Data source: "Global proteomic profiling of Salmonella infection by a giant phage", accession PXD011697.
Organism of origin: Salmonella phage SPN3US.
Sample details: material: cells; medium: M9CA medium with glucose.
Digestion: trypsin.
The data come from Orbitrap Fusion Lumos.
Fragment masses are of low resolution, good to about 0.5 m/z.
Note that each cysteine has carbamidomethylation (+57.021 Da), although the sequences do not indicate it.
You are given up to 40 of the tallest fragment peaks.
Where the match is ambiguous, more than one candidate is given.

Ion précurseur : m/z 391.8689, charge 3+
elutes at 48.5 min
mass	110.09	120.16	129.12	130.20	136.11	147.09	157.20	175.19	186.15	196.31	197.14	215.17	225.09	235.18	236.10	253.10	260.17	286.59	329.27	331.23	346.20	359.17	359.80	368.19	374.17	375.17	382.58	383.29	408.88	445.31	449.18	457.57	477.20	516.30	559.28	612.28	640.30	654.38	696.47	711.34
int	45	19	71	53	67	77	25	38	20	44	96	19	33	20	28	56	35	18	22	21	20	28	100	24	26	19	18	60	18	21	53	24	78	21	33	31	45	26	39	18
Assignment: ELDHYANALK (prob. 99%)
Calculated mass: 1172.5826 Da
Bonds covered: 6 of 9
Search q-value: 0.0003
From protein: DNA-directed RNA polymerase (SPN3US_0034, G5DEC7)
Protein positions: 335-344
Organism: Salmonella phage
Residues the ladder does not order: E1-D3, H4-Y5
Marked peaks: 147.09 -> y1, 260.17 -> y2, 331.23 -> y3, 445.31 -> y4, 516.30 -> y5, 408.88 -> y7^2+, 129.12 -> y1-H2O, 711.34 -> b6-H2O, 215.17 -> a2, 457.57 -> b8^2+ or y8-H2O^2+, 110.09 -> H immonium, 136.11 -> Y immonium